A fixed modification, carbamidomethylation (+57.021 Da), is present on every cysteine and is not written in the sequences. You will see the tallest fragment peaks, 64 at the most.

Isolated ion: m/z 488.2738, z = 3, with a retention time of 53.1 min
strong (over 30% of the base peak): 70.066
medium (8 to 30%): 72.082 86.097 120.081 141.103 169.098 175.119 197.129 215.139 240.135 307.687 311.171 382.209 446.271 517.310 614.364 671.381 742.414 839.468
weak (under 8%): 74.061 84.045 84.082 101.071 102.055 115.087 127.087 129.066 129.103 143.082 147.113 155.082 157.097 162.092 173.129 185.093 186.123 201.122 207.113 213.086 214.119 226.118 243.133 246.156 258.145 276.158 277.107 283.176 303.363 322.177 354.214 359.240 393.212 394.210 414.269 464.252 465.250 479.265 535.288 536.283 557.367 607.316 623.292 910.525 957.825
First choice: ELPAAAAPAGPASLAR
Confidence: 0.99
Elemental formula: C64H107N19O20; Intensity explained: 82%; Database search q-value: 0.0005; Protein match: 6-phosphogluconolactonase (PGLS, A0ABI8AAY0); Observed mass: 1461.800 Da; Order not fixed by the main ion series: E1-L2, P3-A6
Fragment assignments: 70.066 is imm. P, 84.045 is imm. E-H2O, 86.097 is imm. L/I, 101.071 is internal AG-CO, 102.055 is a1, 115.087 is internal AA-CO, 127.087 is internal GP-CO, 129.066 is internal AG, 141.103 is internal PA-CO, 143.082 is internal AA, 155.082 is internal GP, 169.098 is internal PA, 173.129 is internal SL-CO, 175.119 is y1, 201.122 is internal SL, 214.119 is internal AAA, 215.139 is a2, 226.118 is internal PAG, 240.135 is internal PAA, 243.133 is b2, 246.156 is y2, 307.687 is y6^2, 311.171 is internal PAAA, 322.177 is b3-H2O, 359.240 is y3, 382.209 is internal PAAAA, 393.212 is b4-H2O, 394.210 is internal PAGPA, 446.271 is y4, 464.252 is b5-H2O, 517.310 is y5, 535.288 is b6-H2O, 614.364 is y6, 671.381 is y7, 742.414 is y8, 839.468 is y9, 910.525 is y10

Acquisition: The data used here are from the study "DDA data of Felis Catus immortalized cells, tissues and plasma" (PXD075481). Sample from Felis catus. Conditions of this sample: material: brain tissue; health: healthy. Protein digestion was performed with trypsin. Note that the data were acquired on Q Exactive HF with HCD fragmentation.